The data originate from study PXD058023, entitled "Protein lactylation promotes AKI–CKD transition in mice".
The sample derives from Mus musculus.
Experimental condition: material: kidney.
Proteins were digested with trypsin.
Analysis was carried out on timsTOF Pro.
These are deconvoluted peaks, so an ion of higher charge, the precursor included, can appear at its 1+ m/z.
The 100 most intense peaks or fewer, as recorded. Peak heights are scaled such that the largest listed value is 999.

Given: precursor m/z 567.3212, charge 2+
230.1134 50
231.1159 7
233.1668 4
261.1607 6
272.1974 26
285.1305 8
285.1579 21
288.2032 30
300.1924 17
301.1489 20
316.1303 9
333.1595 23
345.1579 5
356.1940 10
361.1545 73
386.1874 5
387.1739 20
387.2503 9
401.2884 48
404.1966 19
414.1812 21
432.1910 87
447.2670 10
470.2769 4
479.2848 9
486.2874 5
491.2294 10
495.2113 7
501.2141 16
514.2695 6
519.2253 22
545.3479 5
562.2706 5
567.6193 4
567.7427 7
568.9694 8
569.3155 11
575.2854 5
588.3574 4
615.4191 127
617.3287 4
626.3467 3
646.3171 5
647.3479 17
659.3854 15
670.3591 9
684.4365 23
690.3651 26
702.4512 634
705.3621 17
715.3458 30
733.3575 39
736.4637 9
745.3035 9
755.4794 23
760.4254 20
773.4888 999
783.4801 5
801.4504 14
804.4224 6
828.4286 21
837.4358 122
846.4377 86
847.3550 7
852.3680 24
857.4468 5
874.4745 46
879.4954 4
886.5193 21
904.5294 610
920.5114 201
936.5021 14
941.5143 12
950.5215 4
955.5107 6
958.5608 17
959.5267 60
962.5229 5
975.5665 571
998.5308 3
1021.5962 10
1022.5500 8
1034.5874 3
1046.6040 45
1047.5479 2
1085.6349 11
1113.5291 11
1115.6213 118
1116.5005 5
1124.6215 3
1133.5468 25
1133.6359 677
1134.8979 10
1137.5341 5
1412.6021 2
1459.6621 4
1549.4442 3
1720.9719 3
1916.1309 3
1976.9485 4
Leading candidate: SAAMASK(+86.04)IIR, probability 0.90
Calculated monoisotopic mass: 1132.6274 Da
Bond coverage: 9 of 9
Protein match: UDP-glucuronosyltransferase 3A2 (Ugt3a2, Q8JZZ0)
Protein's organism: Mus musculus
Fragment ions: 288.20 is y(2), 401.29 is y(3), 615.42 is y(4), 702.45 is y(5), 773.49 is y(6), 387.25 is y(6)++, 904.53 is y(7), 975.57 is y(8), 1046.60 is y(9), 230.11 is b(3), 361.15 is b(4), 432.19 is b(5), 519.23 is b(6), 733.36 is b(7), 846.44 is b(8), 959.53 is b(9), 684.44 is y(5)-H2O, 755.48 is y(6)-H2O, 886.52 is y(7)-H2O, 479.28 is y(8)-H2O++, 414.18 is b(5)-H2O, 501.21 is b(6)-H2O, 715.35 is b(7)-H2O, 828.43 is b(8)-H2O, 941.51 is b(9)-H2O, 333.16 is a(4), 404.20 is a(5), 491.23 is a(6), 705.36 is a(7), 1133.64 is prec, 345.16 is int(AAMA), 231.12 is b(3) M+1